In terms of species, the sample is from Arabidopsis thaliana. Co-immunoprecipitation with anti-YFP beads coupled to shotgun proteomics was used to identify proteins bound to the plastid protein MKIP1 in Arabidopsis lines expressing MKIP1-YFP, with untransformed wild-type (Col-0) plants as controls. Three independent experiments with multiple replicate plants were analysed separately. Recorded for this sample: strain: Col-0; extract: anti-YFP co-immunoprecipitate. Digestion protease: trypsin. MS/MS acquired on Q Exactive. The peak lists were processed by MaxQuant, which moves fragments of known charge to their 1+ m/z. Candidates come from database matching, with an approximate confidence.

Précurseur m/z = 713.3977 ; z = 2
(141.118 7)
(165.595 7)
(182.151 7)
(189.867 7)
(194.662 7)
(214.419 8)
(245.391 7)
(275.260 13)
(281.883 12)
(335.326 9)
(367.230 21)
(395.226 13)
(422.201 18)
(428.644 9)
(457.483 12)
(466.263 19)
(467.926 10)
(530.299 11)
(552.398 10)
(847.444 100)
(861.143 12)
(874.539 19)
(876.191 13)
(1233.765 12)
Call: (-17.03)-QGLLALSVMQNLR (probable, 90%)
PTMs: cyclisation to pyroglutamate on the N-terminus
Elemental formula: C62H108N18O18S
Precursor mass error: -0.1 ppm
Intensity explained: 39%
Backbone bonds with an ion: 4 of 12
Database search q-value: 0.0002
Fragment annotation: 847.444: y7; 466.263: b5; 395.226: b4; 530.299: y4